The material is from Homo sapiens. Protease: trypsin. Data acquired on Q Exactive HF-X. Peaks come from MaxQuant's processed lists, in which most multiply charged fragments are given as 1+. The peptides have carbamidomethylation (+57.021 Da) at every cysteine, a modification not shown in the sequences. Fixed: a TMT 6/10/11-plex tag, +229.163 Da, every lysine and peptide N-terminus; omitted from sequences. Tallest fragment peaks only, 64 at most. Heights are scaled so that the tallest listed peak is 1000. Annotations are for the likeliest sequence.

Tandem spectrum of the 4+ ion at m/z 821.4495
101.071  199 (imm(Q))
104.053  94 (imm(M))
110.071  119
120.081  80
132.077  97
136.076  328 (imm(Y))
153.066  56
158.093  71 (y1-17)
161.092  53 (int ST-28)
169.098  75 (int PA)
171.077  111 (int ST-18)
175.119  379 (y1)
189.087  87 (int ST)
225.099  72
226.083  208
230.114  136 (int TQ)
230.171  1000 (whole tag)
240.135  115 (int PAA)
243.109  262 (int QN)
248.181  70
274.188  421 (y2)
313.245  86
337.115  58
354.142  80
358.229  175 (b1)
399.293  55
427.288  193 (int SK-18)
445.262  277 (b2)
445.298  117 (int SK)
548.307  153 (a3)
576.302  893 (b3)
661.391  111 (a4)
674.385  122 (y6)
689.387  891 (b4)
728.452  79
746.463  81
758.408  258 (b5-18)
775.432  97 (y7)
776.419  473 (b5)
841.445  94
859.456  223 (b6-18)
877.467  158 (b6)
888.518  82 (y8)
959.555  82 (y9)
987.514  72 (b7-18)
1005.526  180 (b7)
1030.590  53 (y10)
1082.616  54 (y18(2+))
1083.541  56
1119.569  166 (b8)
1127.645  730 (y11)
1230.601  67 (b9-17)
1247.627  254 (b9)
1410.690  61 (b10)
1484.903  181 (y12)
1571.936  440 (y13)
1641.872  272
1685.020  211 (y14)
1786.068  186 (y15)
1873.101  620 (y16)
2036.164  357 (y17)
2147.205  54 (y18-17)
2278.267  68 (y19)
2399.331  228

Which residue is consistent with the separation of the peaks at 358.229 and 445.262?
Delta = 87.033; match: serine (S) (residue mass 87.032).

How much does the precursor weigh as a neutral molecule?
3281.769 Da, i.e. (m/z − 1.00728) × 4.

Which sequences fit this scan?
QSMISTQNQYSTLSKPAALTGTLEVR
Conf.: firm, 99%

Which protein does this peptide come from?
Serine/threonine-protein kinase N2 (PKN2, Q16513), residues 309 to 334.

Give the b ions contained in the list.
b1, b2, b3, b4, b5, b6, b7, b8, b9 and b10.